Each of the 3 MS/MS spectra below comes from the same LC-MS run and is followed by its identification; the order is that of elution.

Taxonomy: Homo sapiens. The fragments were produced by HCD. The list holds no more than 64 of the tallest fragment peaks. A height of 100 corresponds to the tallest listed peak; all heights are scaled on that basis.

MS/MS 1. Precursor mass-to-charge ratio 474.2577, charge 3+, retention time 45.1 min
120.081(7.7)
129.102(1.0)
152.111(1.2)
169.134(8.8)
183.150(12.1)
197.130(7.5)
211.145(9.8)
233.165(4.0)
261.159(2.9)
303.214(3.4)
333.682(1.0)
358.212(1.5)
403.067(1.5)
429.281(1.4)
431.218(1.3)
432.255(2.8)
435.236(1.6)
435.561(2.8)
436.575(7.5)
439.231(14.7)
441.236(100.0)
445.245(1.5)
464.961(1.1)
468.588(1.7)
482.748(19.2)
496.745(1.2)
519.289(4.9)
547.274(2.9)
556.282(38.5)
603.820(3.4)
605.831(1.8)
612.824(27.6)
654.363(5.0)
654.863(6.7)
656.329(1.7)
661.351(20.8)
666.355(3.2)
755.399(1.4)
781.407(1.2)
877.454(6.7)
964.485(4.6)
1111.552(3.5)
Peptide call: VPLFSPNFSEKVG
Conf.: good, 90%
Runners-up: none
Calculated monoisotopic mass: 1419.7398 Da | Error: +8.1 ppm
Assigned peaks:
120.081(7.7) "F immonium"
129.102(1.0) "?"
152.111(1.2) "?"
169.134(8.8) "a2"
183.150(12.1) "?"
197.130(7.5) "b2"
211.145(9.8) "?"
233.165(4.0) "?"
261.159(2.9) "?"
303.214(3.4) "?"
333.682(1.0) "y6++"
358.212(1.5) "?"
403.067(1.5) "?"
429.281(1.4) "?"
431.218(1.3) "?"
432.255(2.8) "y4"
435.236(1.6) "?"
435.561(2.8) "?"
436.575(7.5) "?"
439.231(14.7) "y8++"
441.236(100.0) "y12+++"
445.245(1.5) "?"
464.961(1.1) "?"
468.588(1.7) "parent-NH3+++"
482.748(19.2) "y9++"
496.745(1.2) "?"
519.289(4.9) "y5"
547.274(2.9) "y10-H2O++"
556.282(38.5) "y10++"
603.820(3.4) "y11-H2O++"
605.831(1.8) "?"
612.824(27.6) "y11++"
654.363(5.0) "?"
654.863(6.7) "?"
656.329(1.7) "?"
661.351(20.8) "y12++"
666.355(3.2) "y6"
755.399(1.4) "?"
781.407(1.2) "?"
877.454(6.7) "y8"
964.485(4.6) "y9"
1111.552(3.5) "y10"

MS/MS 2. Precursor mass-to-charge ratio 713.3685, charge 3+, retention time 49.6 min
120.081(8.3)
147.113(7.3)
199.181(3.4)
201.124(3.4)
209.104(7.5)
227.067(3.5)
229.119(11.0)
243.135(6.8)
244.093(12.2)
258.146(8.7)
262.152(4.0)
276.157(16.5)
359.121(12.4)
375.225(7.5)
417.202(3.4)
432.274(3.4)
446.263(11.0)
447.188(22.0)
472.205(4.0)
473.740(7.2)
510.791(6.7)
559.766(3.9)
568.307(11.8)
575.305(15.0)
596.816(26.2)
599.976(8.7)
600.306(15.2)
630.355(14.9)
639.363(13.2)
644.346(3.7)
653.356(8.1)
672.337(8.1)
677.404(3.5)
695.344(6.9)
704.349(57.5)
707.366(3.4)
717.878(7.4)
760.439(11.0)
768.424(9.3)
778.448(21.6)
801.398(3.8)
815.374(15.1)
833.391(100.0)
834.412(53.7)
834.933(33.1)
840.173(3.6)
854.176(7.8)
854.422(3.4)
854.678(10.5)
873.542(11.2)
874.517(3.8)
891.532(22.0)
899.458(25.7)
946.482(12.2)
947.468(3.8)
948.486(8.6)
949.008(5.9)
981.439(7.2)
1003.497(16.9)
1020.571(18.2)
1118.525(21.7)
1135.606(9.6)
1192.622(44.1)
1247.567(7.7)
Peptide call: LLIHEATLEDGLEEEAVEK
Conf.: firm, 99%
Runners-up: none
Calculated monoisotopic mass: 2137.0790 Da | Error: +2.2 ppm
Assigned peaks:
120.081(8.3) "?"
147.113(7.3) "y1"
199.181(3.4) "a2"
201.124(3.4) "internal VE-CO"
209.104(7.5) "?"
227.067(3.5) "?"
229.119(11.0) "internal VE"
243.135(6.8) "internal LE"
244.093(12.2) "?"
258.146(8.7) "y2-H2O"
262.152(4.0) "?"
276.157(16.5) "y2"
359.121(12.4) "?"
375.225(7.5) "y3"
417.202(3.4) "y7++"
432.274(3.4) "?"
446.263(11.0) "y4"
447.188(22.0) "?"
472.205(4.0) "?"
473.740(7.2) "y8++"
510.791(6.7) "b9++"
559.766(3.9) "y10++"
568.307(11.8) "b10++"
575.305(15.0) "y5"
596.816(26.2) "b11++"
599.976(8.7) "?"
600.306(15.2) "?"
630.355(14.9) "?"
639.363(13.2) "?"
644.346(3.7) "?"
653.356(8.1) "b12++"
672.337(8.1) "?"
677.404(3.5) "b6"
695.344(6.9) "?"
704.349(57.5) "y6"
707.366(3.4) "parent-H2O+++"
717.878(7.4) "b13++"
760.439(11.0) "b7-H2O"
768.424(9.3) "?"
778.448(21.6) "b7"
801.398(3.8) "?"
815.374(15.1) "y7-H2O"
833.391(100.0) "y7"
834.412(53.7) "?"
834.933(33.1) "?"
840.173(3.6) "?"
854.176(7.8) "?"
854.422(3.4) "?"
854.678(10.5) "?"
873.542(11.2) "?"
874.517(3.8) "?"
891.532(22.0) "b8"
899.458(25.7) "?"
946.482(12.2) "y8"
947.468(3.8) "y17-H2O++"
948.486(8.6) "?"
949.008(5.9) "?"
981.439(7.2) "?"
1003.497(16.9) "y9"
1020.571(18.2) "b9"
1118.525(21.7) "y10"
1135.606(9.6) "b10"
1192.622(44.1) "b11"
1247.567(7.7) "y11"

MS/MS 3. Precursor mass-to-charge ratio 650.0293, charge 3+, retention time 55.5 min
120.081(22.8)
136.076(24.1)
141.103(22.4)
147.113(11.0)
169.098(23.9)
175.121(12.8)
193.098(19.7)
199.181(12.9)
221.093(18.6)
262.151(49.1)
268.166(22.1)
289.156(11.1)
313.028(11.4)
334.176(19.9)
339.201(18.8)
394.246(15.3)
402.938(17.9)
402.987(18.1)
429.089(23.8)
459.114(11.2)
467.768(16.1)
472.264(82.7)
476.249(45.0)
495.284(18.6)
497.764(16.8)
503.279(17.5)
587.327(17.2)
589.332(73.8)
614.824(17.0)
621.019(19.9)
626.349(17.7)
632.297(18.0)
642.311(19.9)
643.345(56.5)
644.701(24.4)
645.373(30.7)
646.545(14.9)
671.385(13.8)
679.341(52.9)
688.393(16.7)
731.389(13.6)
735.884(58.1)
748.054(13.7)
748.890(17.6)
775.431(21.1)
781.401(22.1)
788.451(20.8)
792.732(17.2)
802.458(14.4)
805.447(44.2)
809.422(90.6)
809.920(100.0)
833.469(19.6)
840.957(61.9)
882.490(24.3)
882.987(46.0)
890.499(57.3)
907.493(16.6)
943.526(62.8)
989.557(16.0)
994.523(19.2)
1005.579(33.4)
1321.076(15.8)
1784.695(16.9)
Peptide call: APVALVVHM(+15.99)APASVLVDSR
Conf.: firm, 99%
Runners-up: none
Calculated monoisotopic mass: 1947.0612 Da | Error: +2.5 ppm
Assigned peaks:
120.081(22.8) "?"
136.076(24.1) "?"
141.103(22.4) "a2"
147.113(11.0) "?"
169.098(23.9) "b2"
175.121(12.8) "y1"
193.098(19.7) "?"
199.181(12.9) "?"
221.093(18.6) "?"
262.151(49.1) "y2"
268.166(22.1) "b3"
289.156(11.1) "?"
313.028(11.4) "?"
334.176(19.9) "?"
339.201(18.8) "b4"
394.246(15.3) "b8++"
402.938(17.9) "?"
402.987(18.1) "?"
429.089(23.8) "?"
459.114(11.2) "?"
467.768(16.1) "b9++"
472.264(82.7) "y9++"
476.249(45.0) "y4"
495.284(18.6) "?"
497.764(16.8) "?"
503.279(17.5) "b10++"
587.327(17.2) "b12++"
589.332(73.8) "y5"
614.824(17.0) "?"
621.019(19.9) "?"
626.349(17.7) "y18+++"
632.297(18.0) "?"
642.311(19.9) "?"
643.345(56.5) "?"
644.701(24.4) "?"
645.373(30.7) "?"
646.545(14.9) "?"
671.385(13.8) "y6-NH3"
679.341(52.9) "?"
688.393(16.7) "y6"
731.389(13.6) "?"
735.884(58.1) "?"
748.054(13.7) "?"
748.890(17.6) "y14++"
775.431(21.1) "y7"
781.401(22.1) "?"
788.451(20.8) "?"
792.732(17.2) "?"
802.458(14.4) "?"
805.447(44.2) "y15++"
809.422(90.6) "?"
809.920(100.0) "?"
833.469(19.6) "?"
840.957(61.9) "y16++"
882.490(24.3) "?"
882.987(46.0) "?"
890.499(57.3) "y17++"
907.493(16.6) "?"
943.526(62.8) "y9"
989.557(16.0) "?"
994.523(19.2) "?"
1005.579(33.4) "?"
1321.076(15.8) "?"
1784.695(16.9) "?"